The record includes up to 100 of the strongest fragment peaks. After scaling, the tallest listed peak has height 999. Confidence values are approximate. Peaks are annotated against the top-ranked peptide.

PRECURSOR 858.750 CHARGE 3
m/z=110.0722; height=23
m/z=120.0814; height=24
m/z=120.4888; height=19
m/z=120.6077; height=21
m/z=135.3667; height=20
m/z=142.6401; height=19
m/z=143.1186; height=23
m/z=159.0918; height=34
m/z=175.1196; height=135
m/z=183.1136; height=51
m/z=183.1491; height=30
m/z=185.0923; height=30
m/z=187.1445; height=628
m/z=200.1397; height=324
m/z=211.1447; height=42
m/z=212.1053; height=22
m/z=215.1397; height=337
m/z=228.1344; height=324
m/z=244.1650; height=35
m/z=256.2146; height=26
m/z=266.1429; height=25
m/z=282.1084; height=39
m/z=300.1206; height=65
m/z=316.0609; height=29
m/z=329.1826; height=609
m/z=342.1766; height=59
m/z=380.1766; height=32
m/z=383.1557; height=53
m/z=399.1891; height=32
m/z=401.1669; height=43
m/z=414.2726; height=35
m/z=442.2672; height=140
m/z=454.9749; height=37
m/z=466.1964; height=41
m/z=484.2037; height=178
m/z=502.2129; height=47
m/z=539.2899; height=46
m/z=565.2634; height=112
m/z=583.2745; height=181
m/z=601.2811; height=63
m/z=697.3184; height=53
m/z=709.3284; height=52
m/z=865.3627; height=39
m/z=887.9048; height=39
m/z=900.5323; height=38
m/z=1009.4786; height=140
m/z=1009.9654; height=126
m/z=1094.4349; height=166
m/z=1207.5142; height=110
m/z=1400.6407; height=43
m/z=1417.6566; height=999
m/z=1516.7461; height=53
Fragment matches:
ion	m/z
y1	175.1196
y6	865.3627
y8	1094.4349
y9	1207.5142
y11	1417.6566
y11^2	709.3284
y17^2	1009.4786
b2	215.1397
b3	329.1826
b4	442.2672
y11-NH3	1400.6407
a2	187.1445
a4	414.2726
int(PL-CO)	183.1491
int(PS)	185.0923
int(IN-CO)	200.1397
int(PL)	211.1447
int(NP)	212.1053
int(IN)	228.1344
int(PSD-H2O)	282.1084
int(PSD)	300.1206
int(NIN)	342.1766
int(PSDT)	401.1669
int(PSDTT)	502.2129
int(PSDTTV)	601.2811
imm H	110.0722
Candidate: TININPSDTTVPLLNDC(cam)TEYHR at M+1 0.90
Modifications: carbamidomethylation on C17; Calculated mass: 2572.2228 Da; Backbone bonds with an ion: 9 of 21; From protein: E3 ubiquitin-protein ligase HERC2 (HERC2, O95714); Residues: 2865-2886; Species: Homo sapiens; Order not shown by the fragments: T1-I2, P6-V11, P12-L13, N15-D16, C17-H21

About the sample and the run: The sample was obtained from Homo sapiens. Experimental condition: strain: HEK293T; material: cells; method: Q Exactive, data-dependent MS/MS. Digest: trypsin. The fragments were produced by HCD.